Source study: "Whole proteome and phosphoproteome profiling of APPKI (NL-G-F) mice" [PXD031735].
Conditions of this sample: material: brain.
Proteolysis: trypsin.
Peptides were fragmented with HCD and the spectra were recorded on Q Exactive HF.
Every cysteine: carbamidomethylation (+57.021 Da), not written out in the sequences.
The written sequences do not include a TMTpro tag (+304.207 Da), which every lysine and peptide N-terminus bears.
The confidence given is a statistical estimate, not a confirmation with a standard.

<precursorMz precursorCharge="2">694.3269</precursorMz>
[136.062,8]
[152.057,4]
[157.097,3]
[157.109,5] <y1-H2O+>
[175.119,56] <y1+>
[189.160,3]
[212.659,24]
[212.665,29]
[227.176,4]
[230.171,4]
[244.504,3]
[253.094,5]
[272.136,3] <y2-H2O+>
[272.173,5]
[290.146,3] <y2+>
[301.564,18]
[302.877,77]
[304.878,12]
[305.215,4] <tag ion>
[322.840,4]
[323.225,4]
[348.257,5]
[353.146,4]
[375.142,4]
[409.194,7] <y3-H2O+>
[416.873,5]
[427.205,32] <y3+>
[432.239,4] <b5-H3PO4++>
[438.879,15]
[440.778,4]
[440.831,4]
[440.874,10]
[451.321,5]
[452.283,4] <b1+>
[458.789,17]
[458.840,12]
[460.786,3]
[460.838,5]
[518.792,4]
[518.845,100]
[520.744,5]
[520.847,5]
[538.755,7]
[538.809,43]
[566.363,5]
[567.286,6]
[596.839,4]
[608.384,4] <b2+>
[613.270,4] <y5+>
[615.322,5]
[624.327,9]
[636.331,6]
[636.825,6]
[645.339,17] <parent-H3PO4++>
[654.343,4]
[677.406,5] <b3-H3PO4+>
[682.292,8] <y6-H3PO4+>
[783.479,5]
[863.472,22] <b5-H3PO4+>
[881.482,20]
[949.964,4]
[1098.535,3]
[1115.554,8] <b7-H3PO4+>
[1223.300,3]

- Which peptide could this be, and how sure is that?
  FRS[Phospho]ADHDR
Certainty: firm, 99%

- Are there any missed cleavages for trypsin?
  Count: 1. Location: after R2.

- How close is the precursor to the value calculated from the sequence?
  Compared with the calculated m/z (694.3256), the error amounts to +1.9 ppm.

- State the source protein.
  Ras/Rap GTPase-activating protein SynGAP (Syngap1, F6SEU4), residues 163 to 170.